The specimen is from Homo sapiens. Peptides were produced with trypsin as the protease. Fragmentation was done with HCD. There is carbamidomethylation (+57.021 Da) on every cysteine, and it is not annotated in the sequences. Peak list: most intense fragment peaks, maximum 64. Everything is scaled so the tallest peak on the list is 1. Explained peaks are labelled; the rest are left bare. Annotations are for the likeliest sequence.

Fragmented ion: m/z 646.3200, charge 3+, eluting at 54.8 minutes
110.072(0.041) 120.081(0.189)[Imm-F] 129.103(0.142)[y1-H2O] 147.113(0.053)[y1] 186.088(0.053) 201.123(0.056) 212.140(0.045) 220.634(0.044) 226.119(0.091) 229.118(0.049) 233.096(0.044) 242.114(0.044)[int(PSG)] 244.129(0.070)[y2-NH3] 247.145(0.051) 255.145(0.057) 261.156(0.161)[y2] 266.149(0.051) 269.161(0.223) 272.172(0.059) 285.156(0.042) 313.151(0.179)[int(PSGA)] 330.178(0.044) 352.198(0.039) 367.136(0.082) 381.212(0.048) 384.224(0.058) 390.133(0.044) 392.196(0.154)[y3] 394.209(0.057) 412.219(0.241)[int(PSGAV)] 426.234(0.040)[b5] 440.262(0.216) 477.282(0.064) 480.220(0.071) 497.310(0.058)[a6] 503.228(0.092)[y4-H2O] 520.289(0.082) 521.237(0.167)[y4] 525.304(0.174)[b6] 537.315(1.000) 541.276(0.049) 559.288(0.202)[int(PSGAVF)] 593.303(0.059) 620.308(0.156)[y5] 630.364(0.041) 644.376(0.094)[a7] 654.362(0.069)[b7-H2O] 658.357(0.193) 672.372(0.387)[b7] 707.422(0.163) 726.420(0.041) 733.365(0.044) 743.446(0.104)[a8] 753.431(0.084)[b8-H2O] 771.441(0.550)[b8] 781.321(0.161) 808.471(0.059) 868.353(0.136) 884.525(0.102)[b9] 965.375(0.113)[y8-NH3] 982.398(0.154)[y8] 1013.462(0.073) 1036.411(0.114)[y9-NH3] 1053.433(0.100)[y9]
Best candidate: LPSGAVFVIAN[Deamidated]SCVEMNK
Chance of being right: 0.99
Other possibilities: -
Mods: deamidation on N11
Formula: C84H137N21O27S2
Error: -2.7 ppm
Explained intensity: 52%
Bonds covered: 11 of 17
Organism: Homo sapiens
Observed mass: 1935.938 Da